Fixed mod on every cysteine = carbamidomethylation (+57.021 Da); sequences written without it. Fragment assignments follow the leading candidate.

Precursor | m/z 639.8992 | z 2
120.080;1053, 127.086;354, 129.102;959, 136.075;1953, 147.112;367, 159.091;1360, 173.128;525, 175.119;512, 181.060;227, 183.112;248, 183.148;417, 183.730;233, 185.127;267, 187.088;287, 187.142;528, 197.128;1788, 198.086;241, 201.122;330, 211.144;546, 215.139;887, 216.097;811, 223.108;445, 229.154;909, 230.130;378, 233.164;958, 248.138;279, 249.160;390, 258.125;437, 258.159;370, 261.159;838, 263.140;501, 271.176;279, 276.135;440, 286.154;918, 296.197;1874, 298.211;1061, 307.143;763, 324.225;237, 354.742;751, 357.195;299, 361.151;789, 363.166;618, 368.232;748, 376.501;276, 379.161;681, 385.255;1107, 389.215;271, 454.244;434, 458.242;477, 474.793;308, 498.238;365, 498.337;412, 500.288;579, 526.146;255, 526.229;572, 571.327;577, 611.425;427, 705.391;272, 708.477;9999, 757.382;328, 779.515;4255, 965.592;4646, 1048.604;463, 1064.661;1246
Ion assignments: 159.091 -> Imm-W; 173.128 -> TV-CO internal; 175.119 -> y1+; 183.112 -> TV-H2O internal; 183.148 -> PL-CO internal; 187.142 -> a2+; 197.128 -> b2-H2O+; 201.122 -> TV internal; 211.144 -> PL internal; 215.139 -> b2+; 230.130 -> WA-CO internal; 258.125 -> WA internal; 258.159 -> VW-CO internal; 271.176 -> y2-NH3+; 286.154 -> VW internal; 296.197 -> b3-H2O+; 324.225 -> PLL internal; 354.742 -> y6++; 357.195 -> VWA internal; 368.232 -> y3-NH3+; 385.255 -> y3+; 454.244 -> VWAP internal; 458.242 -> TVWA internal; 474.793 -> y8-NH3++; 498.337 -> y4+; 500.288 -> b4+; 571.327 -> b5+; 611.425 -> y5+; 708.477 -> y6+; 779.515 -> y7+; 965.592 -> y8+; 1064.661 -> y9+
Putative IDs:
- LTVWAPLLPLR [99%]
Modified residues: none | Monoisotopic mass: 1277.7860 Da | Precursor error: -1.7 ppm | Share of listed intensity explained: 68% | From protein: Transmembrane protein 132A (TMEM132A, Q24JP5) | Neutral mass: 1277.784 Da | Stretches of unproven order: L1-T2, P9-L10

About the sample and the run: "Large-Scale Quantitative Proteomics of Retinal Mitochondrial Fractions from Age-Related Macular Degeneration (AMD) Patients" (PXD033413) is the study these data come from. Sample from Homo sapiens. The proteins underwent trypsin digestion. The experiment used Orbitrap Fusion Lumos as its mass spectrometer.